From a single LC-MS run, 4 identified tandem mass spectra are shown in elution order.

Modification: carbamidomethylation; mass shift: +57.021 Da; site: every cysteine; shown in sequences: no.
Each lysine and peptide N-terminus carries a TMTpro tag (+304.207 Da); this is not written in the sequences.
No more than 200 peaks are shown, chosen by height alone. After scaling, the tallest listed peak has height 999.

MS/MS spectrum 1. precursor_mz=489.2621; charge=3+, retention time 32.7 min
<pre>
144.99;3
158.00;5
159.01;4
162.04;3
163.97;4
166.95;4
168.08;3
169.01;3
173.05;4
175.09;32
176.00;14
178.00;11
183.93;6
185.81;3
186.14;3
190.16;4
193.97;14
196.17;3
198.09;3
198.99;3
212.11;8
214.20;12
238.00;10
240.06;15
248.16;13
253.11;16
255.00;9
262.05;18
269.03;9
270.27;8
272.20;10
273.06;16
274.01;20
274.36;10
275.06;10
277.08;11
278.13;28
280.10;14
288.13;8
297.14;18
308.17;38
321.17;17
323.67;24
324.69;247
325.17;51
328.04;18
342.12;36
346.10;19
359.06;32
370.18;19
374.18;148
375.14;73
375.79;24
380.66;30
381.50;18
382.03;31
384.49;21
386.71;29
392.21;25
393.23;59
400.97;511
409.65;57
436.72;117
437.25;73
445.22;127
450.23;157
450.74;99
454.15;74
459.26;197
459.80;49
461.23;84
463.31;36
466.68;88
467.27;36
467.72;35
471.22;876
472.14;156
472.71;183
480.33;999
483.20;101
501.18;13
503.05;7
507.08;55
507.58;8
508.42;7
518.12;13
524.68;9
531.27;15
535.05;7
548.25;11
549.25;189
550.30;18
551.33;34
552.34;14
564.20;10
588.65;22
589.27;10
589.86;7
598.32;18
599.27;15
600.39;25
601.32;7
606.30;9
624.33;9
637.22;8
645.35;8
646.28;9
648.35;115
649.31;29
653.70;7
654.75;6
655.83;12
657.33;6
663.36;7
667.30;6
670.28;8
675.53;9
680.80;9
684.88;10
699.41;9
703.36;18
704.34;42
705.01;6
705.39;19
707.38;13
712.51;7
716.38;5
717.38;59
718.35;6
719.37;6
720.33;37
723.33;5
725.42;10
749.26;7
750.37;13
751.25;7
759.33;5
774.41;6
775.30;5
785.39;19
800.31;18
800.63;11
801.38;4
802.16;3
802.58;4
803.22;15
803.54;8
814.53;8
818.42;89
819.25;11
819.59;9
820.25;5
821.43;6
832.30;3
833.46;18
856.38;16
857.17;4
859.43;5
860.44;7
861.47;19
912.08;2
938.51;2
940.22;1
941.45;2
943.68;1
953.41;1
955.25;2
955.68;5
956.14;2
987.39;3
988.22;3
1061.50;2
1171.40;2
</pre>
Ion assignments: 175.09 (y1 +R), 454.15 (y4 +AHA), 551.33 (y5 +P), 648.35 (y6 +P), 324.69 (y6++), 459.26 (y9++ +PAT), 549.25 (b2 +ED), 717.38 (b4 +PA), 818.42 (b5 +T), 409.65 (b5++), 437.25 (y4-NH3), 450.23 (y9-H2O++), 400.97 (b5-H2O++), 483.20 (precursor-H2O+++), 550.30 (b2 M+1), 552.34 (y5 M+1), 649.31 (y6 M+1), 718.35 (b4 M+1), 819.25 (b5 M+1)
Candidates:
1. EDPATPPAHAR 0.99
PTMs: only the fixed ones; Precursor error: -0.1 ppm

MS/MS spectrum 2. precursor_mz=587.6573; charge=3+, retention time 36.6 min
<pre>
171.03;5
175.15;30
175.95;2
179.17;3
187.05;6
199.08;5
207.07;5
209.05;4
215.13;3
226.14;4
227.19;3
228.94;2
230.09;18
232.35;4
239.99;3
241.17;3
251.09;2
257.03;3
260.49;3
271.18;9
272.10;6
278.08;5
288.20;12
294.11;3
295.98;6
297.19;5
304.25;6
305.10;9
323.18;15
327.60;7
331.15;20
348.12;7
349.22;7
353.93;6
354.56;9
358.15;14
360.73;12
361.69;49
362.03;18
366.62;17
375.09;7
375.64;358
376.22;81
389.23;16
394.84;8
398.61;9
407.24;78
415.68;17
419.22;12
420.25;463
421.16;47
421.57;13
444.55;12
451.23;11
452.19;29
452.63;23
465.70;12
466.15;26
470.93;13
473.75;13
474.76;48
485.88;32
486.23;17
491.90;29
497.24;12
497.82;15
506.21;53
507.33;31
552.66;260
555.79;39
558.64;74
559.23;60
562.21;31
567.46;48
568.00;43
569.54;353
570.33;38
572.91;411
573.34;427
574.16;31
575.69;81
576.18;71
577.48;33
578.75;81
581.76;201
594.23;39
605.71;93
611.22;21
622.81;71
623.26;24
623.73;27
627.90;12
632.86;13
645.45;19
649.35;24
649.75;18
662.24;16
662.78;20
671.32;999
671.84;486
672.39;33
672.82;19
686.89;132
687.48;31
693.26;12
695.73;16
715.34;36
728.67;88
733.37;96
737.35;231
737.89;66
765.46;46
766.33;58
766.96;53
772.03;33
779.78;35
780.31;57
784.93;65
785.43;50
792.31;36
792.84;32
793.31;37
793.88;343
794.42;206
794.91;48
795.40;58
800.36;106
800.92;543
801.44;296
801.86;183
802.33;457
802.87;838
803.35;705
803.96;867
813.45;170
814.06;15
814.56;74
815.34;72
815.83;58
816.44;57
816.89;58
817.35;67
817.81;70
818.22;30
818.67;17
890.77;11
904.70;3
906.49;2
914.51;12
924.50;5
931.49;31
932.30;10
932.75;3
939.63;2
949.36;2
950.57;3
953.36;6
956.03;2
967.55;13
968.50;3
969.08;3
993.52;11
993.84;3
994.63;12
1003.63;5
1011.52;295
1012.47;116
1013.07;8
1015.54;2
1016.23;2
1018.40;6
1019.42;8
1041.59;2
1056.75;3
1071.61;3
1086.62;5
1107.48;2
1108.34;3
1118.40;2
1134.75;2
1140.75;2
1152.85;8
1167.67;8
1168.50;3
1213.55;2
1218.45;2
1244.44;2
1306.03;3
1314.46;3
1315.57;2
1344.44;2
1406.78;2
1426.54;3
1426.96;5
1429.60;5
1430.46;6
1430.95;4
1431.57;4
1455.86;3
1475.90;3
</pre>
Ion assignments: 175.15 (y1 +R), 813.45 (y7), 407.24 (y7++), 1011.52 (y9 +PT), 506.21 (y9++), 671.32 (y12++ +SSR), 420.25 (b1 +D), 594.23 (b3 +SS), 375.64 (b4++ +R), 474.76 (b6++ +PT), 622.81 (b9++ +PAQ), 686.89 (b10++ +Q), 737.35 (b11++ +T), 793.88 (b12++ +L), 733.37 (b4-NH3), 728.67 (b11-H2O++), 575.69 (y10-H2O++ or y10-NH3++), 581.76 (precursor-H2O+++), 421.16 (b1 M+1), 1012.47 (y9 M+1)
Candidates:
1. DSSRPTPAQQTLR 0.99
PTMs: only the fixed ones; Precursor error: -0.0 ppm

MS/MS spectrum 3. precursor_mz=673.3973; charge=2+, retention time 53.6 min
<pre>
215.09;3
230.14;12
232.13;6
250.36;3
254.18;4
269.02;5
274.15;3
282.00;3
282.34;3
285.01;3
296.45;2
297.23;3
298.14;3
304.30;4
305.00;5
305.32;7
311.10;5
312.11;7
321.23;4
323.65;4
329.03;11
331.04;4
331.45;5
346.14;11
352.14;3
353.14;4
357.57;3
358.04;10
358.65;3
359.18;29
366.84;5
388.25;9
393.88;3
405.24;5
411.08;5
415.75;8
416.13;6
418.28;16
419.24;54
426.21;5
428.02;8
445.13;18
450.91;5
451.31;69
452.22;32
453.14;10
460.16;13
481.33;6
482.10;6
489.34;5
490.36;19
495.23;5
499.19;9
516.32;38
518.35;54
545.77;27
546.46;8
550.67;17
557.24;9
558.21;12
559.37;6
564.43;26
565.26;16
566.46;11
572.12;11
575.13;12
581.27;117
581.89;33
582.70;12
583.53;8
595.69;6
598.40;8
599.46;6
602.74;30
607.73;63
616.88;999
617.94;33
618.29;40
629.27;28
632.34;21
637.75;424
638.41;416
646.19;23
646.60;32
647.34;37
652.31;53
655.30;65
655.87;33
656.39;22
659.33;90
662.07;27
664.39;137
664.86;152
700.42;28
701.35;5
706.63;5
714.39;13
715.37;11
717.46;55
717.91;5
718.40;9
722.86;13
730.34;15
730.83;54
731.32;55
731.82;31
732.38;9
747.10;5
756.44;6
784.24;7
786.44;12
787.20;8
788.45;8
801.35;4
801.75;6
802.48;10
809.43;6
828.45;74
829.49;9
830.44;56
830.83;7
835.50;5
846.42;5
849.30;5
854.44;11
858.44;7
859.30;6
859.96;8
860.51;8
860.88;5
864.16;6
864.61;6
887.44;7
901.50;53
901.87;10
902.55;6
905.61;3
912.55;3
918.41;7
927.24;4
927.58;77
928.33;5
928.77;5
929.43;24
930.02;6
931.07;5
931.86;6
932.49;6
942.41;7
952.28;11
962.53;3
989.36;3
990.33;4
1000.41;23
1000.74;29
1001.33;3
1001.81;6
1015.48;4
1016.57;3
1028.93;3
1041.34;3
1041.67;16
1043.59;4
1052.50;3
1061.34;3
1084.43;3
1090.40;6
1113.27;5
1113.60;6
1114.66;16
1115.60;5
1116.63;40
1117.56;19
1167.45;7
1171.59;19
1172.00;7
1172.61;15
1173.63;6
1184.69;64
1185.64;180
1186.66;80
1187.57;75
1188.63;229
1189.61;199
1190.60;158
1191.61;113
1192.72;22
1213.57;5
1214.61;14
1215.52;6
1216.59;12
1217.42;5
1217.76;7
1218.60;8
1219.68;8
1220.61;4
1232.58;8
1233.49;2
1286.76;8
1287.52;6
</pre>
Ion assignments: 516.32 (y5), 828.45 (y8 +QAL), 927.58 (y9 +V), 419.24 (b1 +N), 518.35 (b2 +V), 717.46 (b4 +QA), 830.44 (b5 +L), 901.50 (b6 +A), 1000.74 (b7 +V), 664.39 (precursor-H2O++), 829.49 (y8 M+1)
Candidates:
1. NVQALAVNGR 0.90
PTMs: only the fixed ones; Precursor error: +0.2 ppm

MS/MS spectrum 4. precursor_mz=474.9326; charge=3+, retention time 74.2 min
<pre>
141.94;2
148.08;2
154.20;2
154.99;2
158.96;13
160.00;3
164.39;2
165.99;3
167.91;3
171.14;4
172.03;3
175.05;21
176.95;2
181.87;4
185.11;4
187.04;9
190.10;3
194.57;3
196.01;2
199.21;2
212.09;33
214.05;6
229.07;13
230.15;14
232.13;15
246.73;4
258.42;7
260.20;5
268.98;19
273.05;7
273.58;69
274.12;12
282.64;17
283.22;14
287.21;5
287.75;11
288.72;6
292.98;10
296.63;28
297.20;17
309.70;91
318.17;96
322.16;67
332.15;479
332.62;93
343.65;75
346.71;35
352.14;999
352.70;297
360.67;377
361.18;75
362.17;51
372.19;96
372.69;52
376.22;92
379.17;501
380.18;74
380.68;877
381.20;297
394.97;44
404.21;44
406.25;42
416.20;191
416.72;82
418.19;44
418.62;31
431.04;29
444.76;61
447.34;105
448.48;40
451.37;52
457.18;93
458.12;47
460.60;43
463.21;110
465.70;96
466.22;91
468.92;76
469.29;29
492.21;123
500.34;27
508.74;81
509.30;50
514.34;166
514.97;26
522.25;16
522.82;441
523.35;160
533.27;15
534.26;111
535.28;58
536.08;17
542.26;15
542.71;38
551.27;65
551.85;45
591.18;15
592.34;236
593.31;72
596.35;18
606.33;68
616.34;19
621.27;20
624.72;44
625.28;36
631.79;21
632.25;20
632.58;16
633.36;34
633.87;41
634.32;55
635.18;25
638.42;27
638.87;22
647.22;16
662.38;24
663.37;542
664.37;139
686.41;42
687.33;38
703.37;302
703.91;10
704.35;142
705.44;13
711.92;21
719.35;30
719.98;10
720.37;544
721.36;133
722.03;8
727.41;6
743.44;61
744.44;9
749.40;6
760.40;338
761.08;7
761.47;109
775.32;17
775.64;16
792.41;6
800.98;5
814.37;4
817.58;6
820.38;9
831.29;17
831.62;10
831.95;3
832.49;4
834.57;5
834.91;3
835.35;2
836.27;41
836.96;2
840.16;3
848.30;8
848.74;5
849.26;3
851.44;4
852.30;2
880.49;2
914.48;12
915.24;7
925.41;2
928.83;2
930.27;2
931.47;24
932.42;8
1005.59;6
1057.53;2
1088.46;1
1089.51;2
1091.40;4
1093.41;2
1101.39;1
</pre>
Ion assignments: 175.05 (y1 +R), 322.16 (y2 +F), 379.17 (y3 +G), 492.21 (y4 +I), 606.33 (y5 +N), 703.37 (y6 +P), 352.14 (y6++), 760.40 (y7 +G), 380.68 (y7++), 416.20 (y8++ +A), 509.30 (y9++ +W), 406.25 (b1 +T), 592.34 (b2 +W), 663.37 (b3 +A), 332.15 (b3++), 720.37 (b4 +G), 360.67 (b4++), 931.47 (b6 +PN), 466.22 (b6++), 522.82 (b7++ +I), 551.27 (b8++ +G), 457.18 (b6-H2O++), 380.18 (y3 M+1), 593.31 (b2 M+1), 664.37 (b3 M+1), 721.36 (b4 M+1), 932.42 (b6 M+1)
Candidates:
1. TWAGPNIGFR 0.99
PTMs: only the fixed ones; Precursor error: +1.4 ppm

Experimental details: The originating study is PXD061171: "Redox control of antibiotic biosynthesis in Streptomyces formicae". The origin of the sample is Streptomyces formicae. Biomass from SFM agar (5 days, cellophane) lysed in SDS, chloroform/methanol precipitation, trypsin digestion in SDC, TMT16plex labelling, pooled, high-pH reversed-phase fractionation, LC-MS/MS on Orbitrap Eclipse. Recorded for this sample: material: whole-cell biomass; medium: SFM agar; time: 5 days growth. Enzyme: trypsin. The measurements used Orbitrap Eclipse as the mass spectrometer and CID for fragmentation. Low-resolution MS/MS; allow 0.5 m/z on fragment masses.